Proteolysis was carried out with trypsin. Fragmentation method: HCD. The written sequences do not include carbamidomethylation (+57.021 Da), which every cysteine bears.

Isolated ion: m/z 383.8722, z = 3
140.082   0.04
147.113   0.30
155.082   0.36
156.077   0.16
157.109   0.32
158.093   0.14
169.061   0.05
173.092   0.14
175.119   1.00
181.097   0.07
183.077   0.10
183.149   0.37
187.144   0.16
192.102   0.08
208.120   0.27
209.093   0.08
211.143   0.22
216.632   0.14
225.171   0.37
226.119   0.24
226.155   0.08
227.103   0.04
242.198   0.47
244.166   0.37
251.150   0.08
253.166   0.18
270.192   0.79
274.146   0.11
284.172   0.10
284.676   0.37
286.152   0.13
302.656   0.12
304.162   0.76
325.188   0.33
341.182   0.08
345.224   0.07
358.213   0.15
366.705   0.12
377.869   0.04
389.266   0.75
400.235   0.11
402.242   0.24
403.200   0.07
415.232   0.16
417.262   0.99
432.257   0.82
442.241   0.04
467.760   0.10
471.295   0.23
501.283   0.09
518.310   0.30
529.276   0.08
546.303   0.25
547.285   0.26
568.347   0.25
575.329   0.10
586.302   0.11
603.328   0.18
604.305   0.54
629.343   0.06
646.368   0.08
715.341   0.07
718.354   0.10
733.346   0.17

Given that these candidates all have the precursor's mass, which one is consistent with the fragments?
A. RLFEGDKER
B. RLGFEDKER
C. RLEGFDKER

A

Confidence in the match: 99%
Fragment matches:
m/z 157.109: y1-18
m/z 158.093: y1-17
m/z 175.119: y1
m/z 208.120: y3-17^2
m/z 216.632: y3^2
m/z 242.198: a2
m/z 253.166: b2-17
m/z 270.192: b2
m/z 274.146: y4^2
m/z 286.152: y2-18
m/z 302.656: y5^2
m/z 304.162: y2
m/z 377.869: precursor-18^3
m/z 389.266: a3
m/z 400.235: b3-17
m/z 415.232: y3-17
m/z 417.262: b3
m/z 432.257: y3
m/z 518.310: a4
m/z 529.276: b4-17
m/z 546.303: b4
m/z 547.285: y4
m/z 575.329: a5
m/z 586.302: b5-17
m/z 603.328: b5
m/z 604.305: y5
m/z 715.341: y6-18
m/z 718.354: b6
m/z 733.346: y6